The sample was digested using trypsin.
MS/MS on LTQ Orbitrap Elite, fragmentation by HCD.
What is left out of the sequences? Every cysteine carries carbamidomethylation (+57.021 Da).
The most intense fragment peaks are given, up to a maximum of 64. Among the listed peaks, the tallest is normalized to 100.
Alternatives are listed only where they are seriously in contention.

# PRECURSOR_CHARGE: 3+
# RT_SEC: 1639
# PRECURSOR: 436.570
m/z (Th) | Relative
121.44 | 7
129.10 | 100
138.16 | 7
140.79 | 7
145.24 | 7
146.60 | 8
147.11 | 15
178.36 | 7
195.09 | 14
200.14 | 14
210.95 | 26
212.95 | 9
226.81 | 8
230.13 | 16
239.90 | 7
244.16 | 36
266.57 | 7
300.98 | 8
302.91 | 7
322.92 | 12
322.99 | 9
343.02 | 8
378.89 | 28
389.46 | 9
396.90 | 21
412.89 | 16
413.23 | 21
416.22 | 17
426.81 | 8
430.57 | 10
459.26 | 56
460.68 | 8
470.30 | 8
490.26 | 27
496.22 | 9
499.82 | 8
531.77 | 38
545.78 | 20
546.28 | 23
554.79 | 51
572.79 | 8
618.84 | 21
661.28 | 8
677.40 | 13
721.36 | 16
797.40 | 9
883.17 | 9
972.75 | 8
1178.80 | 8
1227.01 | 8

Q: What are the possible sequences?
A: AKESTGFKPGSAK, near certain

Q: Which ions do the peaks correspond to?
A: 147.11 = y1, 459.26 = y5, 230.13 = y5^2+, 490.26 = y10^2+, 554.79 = y11^2+, 618.84 = y12^2+, 412.89 = y12^3+, 200.14 = b2, 416.22 = b4, 721.36 = b7, 545.78 = b11^2+, 129.10 = y1-18, 546.28 = y11-17^2+, 572.79 = b12-17^2+, 430.57 = p-18^3+, 413.23 = y12^3+ M+1